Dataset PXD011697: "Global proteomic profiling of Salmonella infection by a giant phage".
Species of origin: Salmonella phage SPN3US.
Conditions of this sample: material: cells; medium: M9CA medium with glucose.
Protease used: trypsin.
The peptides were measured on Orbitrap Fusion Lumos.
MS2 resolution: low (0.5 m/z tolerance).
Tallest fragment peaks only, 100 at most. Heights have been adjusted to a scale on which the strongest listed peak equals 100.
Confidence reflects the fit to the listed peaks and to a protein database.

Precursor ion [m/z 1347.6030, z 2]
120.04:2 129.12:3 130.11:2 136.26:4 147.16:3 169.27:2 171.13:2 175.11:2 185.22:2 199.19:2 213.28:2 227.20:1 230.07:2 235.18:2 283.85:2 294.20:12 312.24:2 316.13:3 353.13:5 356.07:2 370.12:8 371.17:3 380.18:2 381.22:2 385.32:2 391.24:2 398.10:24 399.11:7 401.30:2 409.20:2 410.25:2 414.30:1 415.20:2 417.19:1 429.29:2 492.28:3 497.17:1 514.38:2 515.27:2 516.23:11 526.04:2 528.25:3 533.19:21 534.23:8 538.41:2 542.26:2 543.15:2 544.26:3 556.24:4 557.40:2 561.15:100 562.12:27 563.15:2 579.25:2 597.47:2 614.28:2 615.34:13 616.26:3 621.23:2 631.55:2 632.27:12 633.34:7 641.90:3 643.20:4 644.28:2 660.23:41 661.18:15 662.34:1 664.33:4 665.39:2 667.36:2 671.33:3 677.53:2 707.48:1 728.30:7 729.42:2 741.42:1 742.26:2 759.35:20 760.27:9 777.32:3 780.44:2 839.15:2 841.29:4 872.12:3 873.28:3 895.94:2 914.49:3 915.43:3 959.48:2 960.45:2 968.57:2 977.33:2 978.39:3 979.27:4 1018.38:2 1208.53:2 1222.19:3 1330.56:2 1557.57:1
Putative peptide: (-18.01)-EGDNYVVLSDILGDEDHLGDM(+15.99)DFK, probability 0.75
Neutral mass: 2693.191 Da
Assignments:
- 129.12: y1-H2O
- 147.16: y1
- 294.20: y2
- 370.12: a4
- 380.18: b4-H2O
- 398.10: b4
- 399.11: b4 isotope
- 409.20: y3
- 533.19: a5
- 544.26: b5-NH3
- 556.24: y4
- 561.15: b5
- 562.12: b5 isotope
- 632.27: a6
- 643.20: b6-NH3
- 644.28: b6-NH3 isotope
- 660.23: b6
- 661.18: b6 isotope
- 671.33: y5
- 728.30: y6
- 729.42: y6 isotope
- 759.35: b7
- 760.27: b7 isotope
- 841.29: y7
- 968.57: y17++
- 978.39: y8